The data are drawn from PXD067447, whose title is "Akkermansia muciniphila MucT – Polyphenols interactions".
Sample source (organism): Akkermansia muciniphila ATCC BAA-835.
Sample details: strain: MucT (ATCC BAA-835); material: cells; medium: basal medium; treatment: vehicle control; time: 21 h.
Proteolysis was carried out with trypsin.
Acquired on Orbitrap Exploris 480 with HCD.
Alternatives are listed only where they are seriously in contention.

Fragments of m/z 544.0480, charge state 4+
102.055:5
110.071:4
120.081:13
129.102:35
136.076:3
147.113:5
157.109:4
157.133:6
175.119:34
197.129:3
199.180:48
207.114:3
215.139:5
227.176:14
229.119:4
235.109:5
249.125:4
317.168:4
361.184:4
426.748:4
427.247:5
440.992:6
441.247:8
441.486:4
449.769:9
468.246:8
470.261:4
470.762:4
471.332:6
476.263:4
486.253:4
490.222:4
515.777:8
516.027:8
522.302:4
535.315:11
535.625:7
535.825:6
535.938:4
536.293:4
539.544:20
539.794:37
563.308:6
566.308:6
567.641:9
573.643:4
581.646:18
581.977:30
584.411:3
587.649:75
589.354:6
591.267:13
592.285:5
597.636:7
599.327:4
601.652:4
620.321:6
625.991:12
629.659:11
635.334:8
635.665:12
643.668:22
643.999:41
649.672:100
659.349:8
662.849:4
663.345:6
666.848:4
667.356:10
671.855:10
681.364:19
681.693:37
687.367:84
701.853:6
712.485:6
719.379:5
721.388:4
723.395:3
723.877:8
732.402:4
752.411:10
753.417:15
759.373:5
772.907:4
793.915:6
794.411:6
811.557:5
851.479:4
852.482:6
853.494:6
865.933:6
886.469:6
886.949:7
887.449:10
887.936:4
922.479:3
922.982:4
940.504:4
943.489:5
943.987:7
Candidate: ILADYRVPMTDRGPSVARR [99%]
Modifications: none | Monoisotopic mass: 2172.1586 Da | Share of listed intensity explained: 44% | Bond coverage: 9 of 18 | Organism: Akkermansia muciniphila | Neutral mass: 2172.163 Da | Order not fixed by the main ion series: Y5-R6, P8-D11, R12-V16, A17-R18
Assignments: 136.076 = imm Y | 157.109 = y1-H2O | 175.119 = y1 | 197.129 = internal VP | 199.180 = a2 | 227.176 = b2 | 449.769 = y8++ | 515.777 = y18++++ | 516.027 = y18++++ isotope | 539.544 = parent-H2O++++ | 539.794 = parent-NH3++++ | 587.649 = y15+++ | 625.991 = y16+++ | 649.672 = y17+++ | 662.849 = y12-H2O++ | 663.345 = y12-NH3++ | 671.855 = y12++ | 687.367 = y18+++ | 721.388 = y13++ | 732.402 = b6 | 886.469 = b16++